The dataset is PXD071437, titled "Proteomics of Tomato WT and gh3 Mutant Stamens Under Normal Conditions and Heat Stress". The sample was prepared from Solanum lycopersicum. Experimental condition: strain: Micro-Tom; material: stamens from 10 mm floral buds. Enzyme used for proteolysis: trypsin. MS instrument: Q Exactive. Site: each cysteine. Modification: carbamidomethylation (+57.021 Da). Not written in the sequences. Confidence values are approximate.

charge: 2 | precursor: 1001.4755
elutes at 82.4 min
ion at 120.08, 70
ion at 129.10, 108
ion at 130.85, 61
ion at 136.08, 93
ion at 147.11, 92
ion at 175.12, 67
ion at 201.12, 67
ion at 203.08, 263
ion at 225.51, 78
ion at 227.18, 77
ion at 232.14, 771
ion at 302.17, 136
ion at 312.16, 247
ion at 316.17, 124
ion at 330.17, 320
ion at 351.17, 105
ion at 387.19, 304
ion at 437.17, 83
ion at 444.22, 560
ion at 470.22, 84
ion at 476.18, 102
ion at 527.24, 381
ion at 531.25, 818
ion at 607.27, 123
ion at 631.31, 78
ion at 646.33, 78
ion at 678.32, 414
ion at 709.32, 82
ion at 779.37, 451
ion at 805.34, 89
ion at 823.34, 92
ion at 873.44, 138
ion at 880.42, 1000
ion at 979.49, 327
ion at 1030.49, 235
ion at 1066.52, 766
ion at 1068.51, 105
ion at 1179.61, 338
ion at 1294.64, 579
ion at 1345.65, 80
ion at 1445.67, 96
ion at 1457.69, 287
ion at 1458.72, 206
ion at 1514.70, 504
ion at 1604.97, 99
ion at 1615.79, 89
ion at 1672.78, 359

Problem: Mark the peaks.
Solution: 175.12: y1 +R, 232.14: y2 +G, 444.22: y4 +PD, 531.25: y5 +S, 678.32: y6 +F, 779.37: y7 +T, 880.42: y8 +T, 979.49: y9 +V, 1066.52: y10 +S, 1179.61: y11 +L, 1294.64: y12 +D, 1457.69: y13 +Y, 1514.70: y14 +G, 1672.78: y16 +GT, 330.17: b3 +[Acetyl]-SSI, 387.19: b4 +G, 823.34: b8, 312.16: b3-H2O, 470.22: b5-H2O, 527.24: b6-H2O, 805.34: b8-H2O, 302.17: a3, 201.12: internal SI, 437.17: internal TGYD, 120.08: F immonium, 136.08: Y immonium

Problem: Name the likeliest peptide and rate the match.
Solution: [Acetyl]-SSIGTGYDLSVTTFSPDGR
Reliability: 99%
Next best: none